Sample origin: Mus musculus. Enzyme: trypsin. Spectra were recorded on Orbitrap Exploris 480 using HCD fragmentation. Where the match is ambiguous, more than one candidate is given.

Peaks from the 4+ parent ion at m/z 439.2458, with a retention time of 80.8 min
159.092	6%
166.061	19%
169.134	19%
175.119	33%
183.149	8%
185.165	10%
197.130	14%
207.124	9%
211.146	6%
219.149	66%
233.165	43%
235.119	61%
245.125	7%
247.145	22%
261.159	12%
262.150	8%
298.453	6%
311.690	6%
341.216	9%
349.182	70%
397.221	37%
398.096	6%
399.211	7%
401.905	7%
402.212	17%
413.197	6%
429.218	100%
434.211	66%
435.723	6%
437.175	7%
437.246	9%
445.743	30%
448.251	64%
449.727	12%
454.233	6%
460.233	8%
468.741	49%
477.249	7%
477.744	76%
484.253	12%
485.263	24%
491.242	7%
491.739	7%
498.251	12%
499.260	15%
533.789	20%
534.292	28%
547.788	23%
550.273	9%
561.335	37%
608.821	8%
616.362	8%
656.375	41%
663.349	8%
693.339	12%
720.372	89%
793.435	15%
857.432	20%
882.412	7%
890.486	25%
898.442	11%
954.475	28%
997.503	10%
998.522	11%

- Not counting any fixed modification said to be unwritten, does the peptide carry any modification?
  No reportable modification.

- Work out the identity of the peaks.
  y1+ +R	175.12
y2+ +S	262.15
y3+ +S	349.18
y4+ +V	448.25
y5+ +L	561.34
b4+	413.20
b8+	898.44
b8++	449.73
b9+ +V	997.50
b9++	499.26
b10++ +P	547.79
y2-NH3+	245.13

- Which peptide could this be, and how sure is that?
  AGHFDKEIVPVLVSSR
Reliability: 99%

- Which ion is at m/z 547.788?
  The signal at m/z 547.788 corresponds to b10++, namely the first 10 residues (AGHFDKEIVP), charge 2+.